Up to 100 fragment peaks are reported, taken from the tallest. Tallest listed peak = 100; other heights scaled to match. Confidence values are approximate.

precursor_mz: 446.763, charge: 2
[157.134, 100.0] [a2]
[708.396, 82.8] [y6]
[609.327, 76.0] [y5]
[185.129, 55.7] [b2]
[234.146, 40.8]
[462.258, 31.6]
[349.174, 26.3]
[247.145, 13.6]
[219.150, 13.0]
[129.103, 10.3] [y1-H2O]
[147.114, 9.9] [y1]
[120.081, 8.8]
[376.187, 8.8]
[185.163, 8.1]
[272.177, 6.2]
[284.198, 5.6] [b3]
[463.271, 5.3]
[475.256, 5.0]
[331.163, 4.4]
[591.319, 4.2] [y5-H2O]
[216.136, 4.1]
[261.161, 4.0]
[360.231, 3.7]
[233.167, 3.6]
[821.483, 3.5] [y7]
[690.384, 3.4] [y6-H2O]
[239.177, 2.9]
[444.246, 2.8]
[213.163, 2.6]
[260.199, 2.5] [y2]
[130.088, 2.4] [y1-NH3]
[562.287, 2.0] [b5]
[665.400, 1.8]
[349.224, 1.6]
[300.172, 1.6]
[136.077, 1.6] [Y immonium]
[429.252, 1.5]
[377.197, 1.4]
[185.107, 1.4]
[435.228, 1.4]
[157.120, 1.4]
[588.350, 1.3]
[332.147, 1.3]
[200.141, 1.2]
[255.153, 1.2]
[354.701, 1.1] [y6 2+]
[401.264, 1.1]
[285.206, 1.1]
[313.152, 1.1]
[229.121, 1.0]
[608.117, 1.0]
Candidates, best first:
#1 ALVDYALK, 98%
Mods: none; Calculated monoisotopic mass: 891.5066 Da; Observed mass: 891.511 Da

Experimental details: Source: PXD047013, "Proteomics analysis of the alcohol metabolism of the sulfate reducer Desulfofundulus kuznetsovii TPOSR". The sample comes from Desulfofundulus sp. TPOSR. Cleavage enzyme: trypsin. Acquisition: HCD on Orbitrap Exploris 480.